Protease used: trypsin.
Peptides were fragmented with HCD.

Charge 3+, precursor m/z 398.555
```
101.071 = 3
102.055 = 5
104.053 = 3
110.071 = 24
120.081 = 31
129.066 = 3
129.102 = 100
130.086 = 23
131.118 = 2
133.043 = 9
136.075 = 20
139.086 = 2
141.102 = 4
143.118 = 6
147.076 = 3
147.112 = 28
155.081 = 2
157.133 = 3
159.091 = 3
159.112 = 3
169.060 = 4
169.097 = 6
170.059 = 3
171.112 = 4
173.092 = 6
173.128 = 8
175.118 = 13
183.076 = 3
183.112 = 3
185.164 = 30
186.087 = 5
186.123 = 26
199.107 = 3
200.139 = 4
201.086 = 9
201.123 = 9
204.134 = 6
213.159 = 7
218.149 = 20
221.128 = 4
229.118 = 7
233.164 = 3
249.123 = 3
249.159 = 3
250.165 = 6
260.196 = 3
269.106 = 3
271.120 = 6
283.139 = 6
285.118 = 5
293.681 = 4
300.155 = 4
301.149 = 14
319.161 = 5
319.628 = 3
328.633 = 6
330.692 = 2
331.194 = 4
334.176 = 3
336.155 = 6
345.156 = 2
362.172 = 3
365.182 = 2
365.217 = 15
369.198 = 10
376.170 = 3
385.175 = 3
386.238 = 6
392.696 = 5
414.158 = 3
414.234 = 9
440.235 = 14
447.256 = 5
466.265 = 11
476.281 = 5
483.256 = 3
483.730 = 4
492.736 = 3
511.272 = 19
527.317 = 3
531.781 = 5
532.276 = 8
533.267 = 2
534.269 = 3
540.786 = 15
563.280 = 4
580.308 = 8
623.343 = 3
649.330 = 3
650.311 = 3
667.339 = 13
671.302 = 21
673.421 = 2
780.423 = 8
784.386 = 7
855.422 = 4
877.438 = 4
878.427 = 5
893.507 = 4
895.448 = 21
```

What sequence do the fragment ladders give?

At charge 3+, a precursor m/z of 398.555 gives a neutral mass of 1192.643 Da.

With water plus a proton (19.018) as the starting point, the y ladder from the C-terminus reads:
y1 147.112: +128.094 = K
y2 218.149: +71.037 = A
y3 365.217: +147.068 = F
y4 466.265: +101.048 = T
y5 580.308: +114.043 = N
y6 667.339: +87.031 = S
y7 780.423: +113.084 = L/I
y8 895.448: +115.025 = D
End of the y ladder to MH+: 298.20 = an unresolved gap

b series, read from the N-terminus, starting from a proton (1.007):
b2 171.112: +170.105 = a gap that may be A + V, or G + L/I (this step gives no order)
b4 414.234: +243.122 = a gap that may be D + K, or R + S (this step gives no order)
b5 527.317: +113.083 = L/I

Between the cleavages of b 171.112 and y 895.448, by the precursor mass: 128.10 = K

Together the steps give <gap 170.105>KDLSNTFAK, with each open stretch written as its mass. Any L could be I.

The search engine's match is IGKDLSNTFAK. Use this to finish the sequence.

Gap 170.105 -> IG (170.106)
Its calculated mass is 1192.645 Da, and the precursor gives 1192.643.

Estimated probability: 99%
What each peak is: 120.081 = immonium F | 129.102 = y1-H2O | 130.086 = y1-NH3 | 141.102 = b3-H2O(2+) | 143.118 = a2 | 147.112 = y1 | 171.112 = b2 | 183.112 = y3(2+) | 199.107 = b4-NH3(2+) | 200.139 = y2-H2O | 201.123 = y2-NH3 | 218.149 = y2 | 301.149 = int. GKD | 334.176 = y6(2+) | 365.217 = y3 | 386.238 = a4 | 414.234 = b4 | 466.265 = y4 | 527.317 = b5 | 531.781 = y10-H2O(2+) | 532.276 = y10-NH3(2+) | 540.786 = y10(2+) | 563.280 = y5-NH3 | 580.308 = y5 | 649.330 = y6-H2O | 650.311 = y6-NH3 | 667.339 = y6 | 780.423 = y7 | 877.438 = y8-H2O | 878.427 = y8-NH3 | 895.448 = y8